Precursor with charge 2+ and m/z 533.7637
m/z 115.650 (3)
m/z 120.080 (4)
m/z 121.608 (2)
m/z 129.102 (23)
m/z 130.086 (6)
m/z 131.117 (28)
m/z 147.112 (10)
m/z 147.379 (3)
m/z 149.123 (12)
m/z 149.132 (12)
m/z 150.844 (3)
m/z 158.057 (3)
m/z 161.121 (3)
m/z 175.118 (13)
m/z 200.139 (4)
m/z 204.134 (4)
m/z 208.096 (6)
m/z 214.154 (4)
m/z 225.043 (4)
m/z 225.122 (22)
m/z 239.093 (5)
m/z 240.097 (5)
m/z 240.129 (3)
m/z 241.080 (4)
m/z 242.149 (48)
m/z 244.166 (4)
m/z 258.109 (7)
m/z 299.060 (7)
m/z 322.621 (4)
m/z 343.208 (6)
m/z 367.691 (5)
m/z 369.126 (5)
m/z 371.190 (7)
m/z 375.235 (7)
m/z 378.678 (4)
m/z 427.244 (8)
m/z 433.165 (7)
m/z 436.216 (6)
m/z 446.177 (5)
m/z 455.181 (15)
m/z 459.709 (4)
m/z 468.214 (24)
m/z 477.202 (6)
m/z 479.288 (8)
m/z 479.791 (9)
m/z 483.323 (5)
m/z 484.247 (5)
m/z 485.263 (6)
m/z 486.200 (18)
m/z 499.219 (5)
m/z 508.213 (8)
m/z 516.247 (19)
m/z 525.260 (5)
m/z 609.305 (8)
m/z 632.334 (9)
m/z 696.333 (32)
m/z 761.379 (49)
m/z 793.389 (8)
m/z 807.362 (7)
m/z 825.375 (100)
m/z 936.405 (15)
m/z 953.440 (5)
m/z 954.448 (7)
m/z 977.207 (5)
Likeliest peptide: LQESSM(+15.99)TVR [99%]
PTMs: oxidation on M6; Formula: C42H75N13O17S; Calculated mass: 1065.5125 Da; Intensity explained: 53%; Source protein: Uronate isomerase (uxaC, A0A3E2VL55); Position in protein: 134-142; Taxon: Enterocloster citroniae; Order not shown by the fragments: S5-M6, T7-V8
Assigned peaks:
m/z 175.118: y1
m/z 214.154: a2
m/z 225.122: b2-NH3
m/z 240.097: QE-H2O internal
m/z 242.149: b2
m/z 258.109: QE internal
m/z 371.190: b3
m/z 375.235: y3
m/z 468.214: y8-H2O++
m/z 525.260: precursor-NH3++
m/z 609.305: y5
m/z 632.334: y6-CH4SO
m/z 696.333: y6
m/z 761.379: y7-CH4SO
m/z 807.362: y7-H2O
m/z 825.375: y7
m/z 936.405: y8-NH3
m/z 953.440: y8

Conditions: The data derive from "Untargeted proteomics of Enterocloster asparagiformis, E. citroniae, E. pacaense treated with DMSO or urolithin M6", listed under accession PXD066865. The sample: material: cell lysate; treatment: vehicle (DMSO); time: 4 h. Proteolysis: trypsin. For these measurements the instrument was Orbitrap Fusion.